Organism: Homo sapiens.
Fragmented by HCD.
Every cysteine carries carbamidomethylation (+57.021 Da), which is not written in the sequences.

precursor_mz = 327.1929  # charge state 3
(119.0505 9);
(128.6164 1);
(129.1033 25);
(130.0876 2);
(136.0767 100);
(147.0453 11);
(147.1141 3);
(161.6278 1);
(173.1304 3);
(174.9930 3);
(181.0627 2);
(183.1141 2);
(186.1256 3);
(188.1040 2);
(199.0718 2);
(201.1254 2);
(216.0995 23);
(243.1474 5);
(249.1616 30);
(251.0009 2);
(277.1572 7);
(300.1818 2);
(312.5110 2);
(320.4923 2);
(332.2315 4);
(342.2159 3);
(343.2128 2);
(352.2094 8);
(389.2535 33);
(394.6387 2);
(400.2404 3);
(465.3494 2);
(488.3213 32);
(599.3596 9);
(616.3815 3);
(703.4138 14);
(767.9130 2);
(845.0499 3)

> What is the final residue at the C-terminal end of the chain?
Residue: lysine (K).

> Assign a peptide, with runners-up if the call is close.
YLSQVGGKK
Confidence: almost certain

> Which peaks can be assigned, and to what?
{"136.0767": "Y immonium", "389.2535": "y4", "488.3213": "y5", "249.1616": "a2", "129.1033": "y1-H2O", "216.0995": "internal SQ", "703.4138": "y7", "599.3596": "y6-NH3", "352.2094": "y7^2", "277.1572": "b2", "243.1474": "internal GGK", "332.2315": "y3", "616.3815": "y6", "173.1304": "internal LS-CO", "147.1141": "y1", "400.2404": "y8-NH3^2", "342.2159": "internal VGGK", "186.1256": "internal GK", "130.0876": "y1-NH3", "183.1141": "internal LS-H2O", "300.1818": "y6-NH3^2", "188.1040": "internal SQ-CO", "201.1254": "internal LS"}

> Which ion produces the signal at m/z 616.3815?
Ion: y6. m/z: 616.3815. Corresponds to the last 6 residues (QVGGKK), charge 1+.

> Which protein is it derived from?
tRNA wybutosine-synthesizing protein 5 (TYW5, A2RUC4), residues 48 to 56.

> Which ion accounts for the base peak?
The ion observed at m/z 136.0767 is Y immonium. It represents the immonium ion of tyrosine.